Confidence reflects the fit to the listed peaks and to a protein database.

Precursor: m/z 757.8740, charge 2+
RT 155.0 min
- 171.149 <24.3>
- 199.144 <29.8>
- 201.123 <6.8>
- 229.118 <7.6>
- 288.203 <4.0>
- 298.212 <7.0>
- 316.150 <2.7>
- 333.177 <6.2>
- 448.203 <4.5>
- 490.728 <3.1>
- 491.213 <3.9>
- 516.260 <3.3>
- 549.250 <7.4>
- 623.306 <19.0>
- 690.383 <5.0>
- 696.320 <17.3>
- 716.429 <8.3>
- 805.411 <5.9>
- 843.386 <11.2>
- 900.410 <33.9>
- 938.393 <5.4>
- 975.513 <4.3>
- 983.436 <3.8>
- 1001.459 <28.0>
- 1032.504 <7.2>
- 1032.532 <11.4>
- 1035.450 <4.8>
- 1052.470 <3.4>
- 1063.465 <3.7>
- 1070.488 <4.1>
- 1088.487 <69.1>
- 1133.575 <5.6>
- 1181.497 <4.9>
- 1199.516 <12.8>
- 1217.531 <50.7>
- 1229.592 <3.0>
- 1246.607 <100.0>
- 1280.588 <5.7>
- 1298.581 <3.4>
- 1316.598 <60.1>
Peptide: VVVESTGFFTDGEK - very high
Formula: C68H103N15O24 | Explained intensity: 64% | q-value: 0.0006 | Termini: one end was not made by the enzyme | Order taken from the database: G12-K14
What each peak is: 333.177 [y3+] | 448.203 [y4+] | 549.250 [y5+] | 696.320 [y6+] | 843.386 [y7+] | 900.410 [y8+] | 1001.459 [y9+] | 1088.487 [y10+] | 1217.531 [y11+] | 1316.598 [y12+] | 199.144 [b2+] | 298.212 [b3+] | 316.150 [y3-NH3+] | 983.436 [y9-H2O+] | 1199.516 [y11-H2O+] | 1298.581 [y12-H2O+] | 171.149 [a2+] | 201.123 [internal VE-CO] | 229.118 [internal VE]

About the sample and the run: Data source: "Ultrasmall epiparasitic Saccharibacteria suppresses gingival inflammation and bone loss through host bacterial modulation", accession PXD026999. The material is from Schaalia odontolytica. Conditions of this sample: material: cell wall; medium: brain heart infusion (BHI) broth; time: 24 h growth; extract: mutanolysin-released cell wall proteins. The digesting enzyme was trypsin. For these measurements the instrument was Orbitrap Fusion.